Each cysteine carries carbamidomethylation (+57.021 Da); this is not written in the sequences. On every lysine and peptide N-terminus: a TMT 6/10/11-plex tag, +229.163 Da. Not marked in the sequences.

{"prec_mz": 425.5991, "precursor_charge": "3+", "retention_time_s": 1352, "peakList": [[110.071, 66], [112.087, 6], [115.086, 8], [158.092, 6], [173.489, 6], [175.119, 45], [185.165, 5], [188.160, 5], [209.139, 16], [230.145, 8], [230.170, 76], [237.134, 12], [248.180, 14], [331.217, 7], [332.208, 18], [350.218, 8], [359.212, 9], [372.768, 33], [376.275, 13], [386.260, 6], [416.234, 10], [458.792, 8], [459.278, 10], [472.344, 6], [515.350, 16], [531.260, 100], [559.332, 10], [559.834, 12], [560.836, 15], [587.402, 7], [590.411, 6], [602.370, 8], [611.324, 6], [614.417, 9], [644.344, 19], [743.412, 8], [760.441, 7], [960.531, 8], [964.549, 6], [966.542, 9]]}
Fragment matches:
175.12,y_1 +R
372.77,y_4^2 +IVK
458.79,y_6^2 +GD
359.21,b_1 +E
416.23,b_2 +G
531.26,b_3 +D
644.34,b_4 +I
743.41,b_5 +V
158.09,y_1-NH3
515.35,y_2-NH3
614.42,y_3-NH3
331.22,a_1
112.09,imm. R-NH3
230.17,intact tag
Suggested sequence: EGDIVKR
Posterior probability: 99%
Modifications: only the fixed ones
Calculated monoisotopic mass: 1273.7760 Da
Precursor mass error: -0.4 ppm
Matched intensity: 54%
Measured neutral mass: 1273.775 Da

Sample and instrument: The sample was obtained from Sus scrofa domesticus. Myocardial proteins were digested with trypsin on 30K filters and labelled with TMT10plex. Peptides were separated on a 50 cm C18 nano-column with a 300 min gradient and analysed on an Orbitrap Fusion by DDA with HCD fragmentation. Conditions of this sample: strain: Large White; material: myocardial tissue. Protease used: trypsin. The measurements used Orbitrap Fusion as the mass spectrometer and HCD for fragmentation.